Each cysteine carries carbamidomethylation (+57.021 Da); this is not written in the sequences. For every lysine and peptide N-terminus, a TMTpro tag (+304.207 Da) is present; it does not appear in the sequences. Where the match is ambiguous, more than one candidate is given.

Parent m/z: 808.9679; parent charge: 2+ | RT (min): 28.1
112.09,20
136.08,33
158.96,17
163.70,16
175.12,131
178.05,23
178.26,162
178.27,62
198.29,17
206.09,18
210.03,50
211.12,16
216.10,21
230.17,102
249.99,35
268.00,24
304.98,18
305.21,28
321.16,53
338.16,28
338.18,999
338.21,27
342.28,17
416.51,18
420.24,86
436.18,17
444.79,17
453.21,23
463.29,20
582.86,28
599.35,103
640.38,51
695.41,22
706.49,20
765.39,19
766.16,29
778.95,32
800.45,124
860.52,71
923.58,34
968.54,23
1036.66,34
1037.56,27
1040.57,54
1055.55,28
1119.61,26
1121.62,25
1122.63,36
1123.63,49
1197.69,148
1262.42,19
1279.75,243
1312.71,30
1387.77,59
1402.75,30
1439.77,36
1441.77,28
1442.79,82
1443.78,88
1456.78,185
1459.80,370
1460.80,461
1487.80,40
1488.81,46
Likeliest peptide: DKALQDYR
Probability correct: 99%
PTMs: only the fixed ones
Monoisotopic mass: 1615.9179 Da
Explained intensity: 45%
Bonds covered: 7 of 7
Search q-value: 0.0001
Protein's organism: Mus musculus
Neutral mass: 1615.921 Da
Residues the ladder does not order: none
Peaks accounted for: 175.12 -> y1; 338.18 -> y2; 453.21 -> y3; 765.39 -> y6; 1197.69 -> y7; 599.35 -> y7²⁺; 420.24 -> b1; 923.58 -> b3; 1036.66 -> b4; 582.86 -> b5²⁺; 1279.75 -> b6; 640.38 -> b6²⁺; 321.16 -> y2-NH3; 436.18 -> y3-NH3; 800.45 -> parent-NH3²⁺; 112.09 -> imm R-NH3; 136.08 -> imm Y; 305.21 -> whole tag

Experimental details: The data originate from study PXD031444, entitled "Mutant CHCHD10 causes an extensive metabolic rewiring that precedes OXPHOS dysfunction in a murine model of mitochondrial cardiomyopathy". This one is from Mus musculus. Sample conditions: material: heart. Protease: trypsin. How were the spectra acquired? On Orbitrap Fusion Lumos, using HCD.